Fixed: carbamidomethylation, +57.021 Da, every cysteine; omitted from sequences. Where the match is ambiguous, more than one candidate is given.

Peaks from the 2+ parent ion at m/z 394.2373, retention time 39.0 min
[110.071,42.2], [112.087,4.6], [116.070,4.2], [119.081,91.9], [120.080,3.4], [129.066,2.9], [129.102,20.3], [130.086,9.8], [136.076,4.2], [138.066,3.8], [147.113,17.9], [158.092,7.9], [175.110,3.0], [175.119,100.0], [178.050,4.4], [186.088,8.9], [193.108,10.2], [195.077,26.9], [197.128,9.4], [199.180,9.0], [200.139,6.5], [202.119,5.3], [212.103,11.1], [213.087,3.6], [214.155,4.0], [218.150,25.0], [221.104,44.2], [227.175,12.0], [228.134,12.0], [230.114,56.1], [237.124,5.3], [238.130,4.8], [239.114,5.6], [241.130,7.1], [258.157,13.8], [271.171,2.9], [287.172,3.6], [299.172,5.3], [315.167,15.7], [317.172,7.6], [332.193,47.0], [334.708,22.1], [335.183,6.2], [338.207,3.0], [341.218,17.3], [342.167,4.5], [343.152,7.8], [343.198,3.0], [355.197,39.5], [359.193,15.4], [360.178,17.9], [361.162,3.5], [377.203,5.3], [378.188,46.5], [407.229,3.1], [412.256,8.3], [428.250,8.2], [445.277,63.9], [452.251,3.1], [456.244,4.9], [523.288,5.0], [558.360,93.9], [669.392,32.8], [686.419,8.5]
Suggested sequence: TQILNAK (confident, 99%)
Elemental formula: C34H62N10O11; Intensity explained: 42%; Bond coverage: 6 of 6; Source protein: Bifunctional protein FolD (folD, A0A857DF67); Protein positions: 2-8; Species: Dehalobacter restrictus; Measured neutral mass: 786.460 Da; Stretches of unproven order: none
Identified fragments:
[110.071,42.2] [unassigned], [112.087,4.6] [unassigned], [116.070,4.2] [unassigned], [119.081,91.9] [unassigned], [120.080,3.4] [unassigned], [129.066,2.9] [unassigned], [129.102,20.3] [y1-H2O+], [130.086,9.8] [y1-NH3+], [136.076,4.2] [unassigned], [138.066,3.8] [unassigned], [147.113,17.9] [y1+], [158.092,7.9] [unassigned], [175.110,3.0] [unassigned], [175.119,100.0] [unassigned], [178.050,4.4] [unassigned], [186.088,8.9] [unassigned], [193.108,10.2] [unassigned], [195.077,26.9] [unassigned], [197.128,9.4] [unassigned], [199.180,9.0] [unassigned], [200.139,6.5] [y2-H2O+], [202.119,5.3] [a2+], [212.103,11.1] [b2-H2O+], [213.087,3.6] [b2-NH3+], [214.155,4.0] [unassigned], [218.150,25.0] [y2+], [221.104,44.2] [unassigned], [227.175,12.0] [unassigned], [228.134,12.0] [unassigned], [230.114,56.1] [b2+], [237.124,5.3] [unassigned], [238.130,4.8] [unassigned], [239.114,5.6] [unassigned], [241.130,7.1] [unassigned], [258.157,13.8] [unassigned], [271.171,2.9] [y5-NH3++], [287.172,3.6] [unassigned], [299.172,5.3] [int. LNA], [315.167,15.7] [y3-NH3+], [317.172,7.6] [unassigned], [332.193,47.0] [y3+], [334.708,22.1] [unassigned], [335.183,6.2] [unassigned], [338.207,3.0] [unassigned], [341.218,17.3] [int. ILN], [342.167,4.5] [unassigned], [343.152,7.8] [unassigned], [343.198,3.0] [b3+], [355.197,39.5] [unassigned], [359.193,15.4] [unassigned], [360.178,17.9] [unassigned], [361.162,3.5] [unassigned], [377.203,5.3] [unassigned], [378.188,46.5] [unassigned], [407.229,3.1] [unassigned], [412.256,8.3] [int. ILNA], [428.250,8.2] [y4-NH3+], [445.277,63.9] [y4+], [452.251,3.1] [unassigned], [456.244,4.9] [unassigned], [523.288,5.0] [unassigned], [558.360,93.9] [y5+], [669.392,32.8] [y6-NH3+], [686.419,8.5] [y6+]

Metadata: The sample was prepared from Dehalobacter restrictus. Enzymatic digestion was performed using trypsin. Spectra from Orbitrap Exploris 480, fragmentation method HCD.